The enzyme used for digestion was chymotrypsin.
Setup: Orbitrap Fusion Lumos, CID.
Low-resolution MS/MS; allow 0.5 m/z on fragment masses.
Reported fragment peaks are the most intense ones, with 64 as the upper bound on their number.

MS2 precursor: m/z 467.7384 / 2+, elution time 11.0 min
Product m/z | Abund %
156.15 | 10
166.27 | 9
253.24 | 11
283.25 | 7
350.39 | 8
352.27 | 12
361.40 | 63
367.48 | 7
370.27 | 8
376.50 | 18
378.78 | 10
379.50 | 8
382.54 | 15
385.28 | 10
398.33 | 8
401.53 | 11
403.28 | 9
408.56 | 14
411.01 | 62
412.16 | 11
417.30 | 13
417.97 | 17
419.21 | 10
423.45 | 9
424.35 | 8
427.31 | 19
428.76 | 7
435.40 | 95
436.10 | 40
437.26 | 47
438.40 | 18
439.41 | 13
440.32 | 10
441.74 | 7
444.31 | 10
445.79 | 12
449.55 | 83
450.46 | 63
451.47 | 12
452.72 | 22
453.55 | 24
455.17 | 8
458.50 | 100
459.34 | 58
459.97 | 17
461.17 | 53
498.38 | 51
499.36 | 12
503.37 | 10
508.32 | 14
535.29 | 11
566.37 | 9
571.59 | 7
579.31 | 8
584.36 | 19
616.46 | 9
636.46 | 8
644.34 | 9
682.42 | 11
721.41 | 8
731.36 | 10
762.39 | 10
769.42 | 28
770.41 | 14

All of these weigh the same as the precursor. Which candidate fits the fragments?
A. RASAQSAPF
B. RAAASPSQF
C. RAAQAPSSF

C

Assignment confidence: near certain, 99%
Assigned peaks:
166.27,y1
253.24,y2
427.31,b4
437.26,y4
438.40,y4 M+1
458.50,prec-H2O++
498.38,b5
499.36,b5 M+1
508.32,y5
636.46,y6
682.42,b7
769.42,b8
770.41,b8 M+1